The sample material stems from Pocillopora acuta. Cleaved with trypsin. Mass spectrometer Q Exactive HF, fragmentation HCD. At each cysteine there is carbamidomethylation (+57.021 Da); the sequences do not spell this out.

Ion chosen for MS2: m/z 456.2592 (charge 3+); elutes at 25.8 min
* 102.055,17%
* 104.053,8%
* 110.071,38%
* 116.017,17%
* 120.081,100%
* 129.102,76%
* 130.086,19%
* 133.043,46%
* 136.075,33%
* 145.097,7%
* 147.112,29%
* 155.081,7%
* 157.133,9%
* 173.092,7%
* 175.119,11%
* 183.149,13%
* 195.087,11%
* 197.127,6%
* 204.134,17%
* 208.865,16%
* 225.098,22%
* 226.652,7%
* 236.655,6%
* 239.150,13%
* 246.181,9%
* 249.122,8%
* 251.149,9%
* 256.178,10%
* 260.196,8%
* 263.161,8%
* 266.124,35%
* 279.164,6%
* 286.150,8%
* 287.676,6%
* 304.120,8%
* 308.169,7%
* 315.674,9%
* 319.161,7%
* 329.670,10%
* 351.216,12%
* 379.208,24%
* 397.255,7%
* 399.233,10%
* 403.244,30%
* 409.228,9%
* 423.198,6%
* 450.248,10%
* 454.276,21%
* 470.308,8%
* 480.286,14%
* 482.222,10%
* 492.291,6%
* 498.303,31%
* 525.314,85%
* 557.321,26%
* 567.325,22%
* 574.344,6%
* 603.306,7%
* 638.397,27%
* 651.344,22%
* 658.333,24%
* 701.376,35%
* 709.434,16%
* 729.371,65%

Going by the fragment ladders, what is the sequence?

The neutral mass is 1365.756 Da for the 3+ precursor at m/z 456.2592.

y ladder (C-terminus first), start = water + proton (19.018):
y1 147.112: +128.094 = K
y2 260.196: +113.084 = L/I
y3 397.255: +137.059 = H
y4 454.276: +57.021 = G
y5 525.314: +71.038 = A
y6 638.397: +113.083 = L/I
y7 709.434: +71.037 = A
Last y ion to MH+: 657.33 = an unassigned stretch

The b series goes from the N-terminus, and its starting value is a proton (1.007):
b2 286.150: +285.143 = a gap that may be E + R, or V + W (this step gives no order)
b3 399.233: +113.083 = L/I
b4 498.303: +99.070 = V
b5 658.333: +160.030 = C(+57.02)
b6 729.371: +71.038 = A

Putting the steps together: [gap 285.143]LVCALAGHLK. This is not a full sequence. I and L are not distinguished.

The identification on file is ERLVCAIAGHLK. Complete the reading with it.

ER weighs 285.144, for the gap of 285.143.
Calculated mass 1365.755 Da; observed 1365.756 Da.

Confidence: 99%
Peak identities:
147.112,y1
260.196,y2
397.255,y3
454.276,y4
525.314,y5
263.161,y5 2+
638.397,y6
709.434,y7
286.150,b2
399.233,b3
498.303,b4
658.333,b5
329.670,b5 2+
729.371,b6
129.102,y1-H2O
130.086,y1-NH3
102.055,a1
470.308,a4
701.376,a6
266.124,internal AGH
308.169,internal GHL
379.208,internal IAGH
110.071,Imm-H
133.043,Imm-C(cam)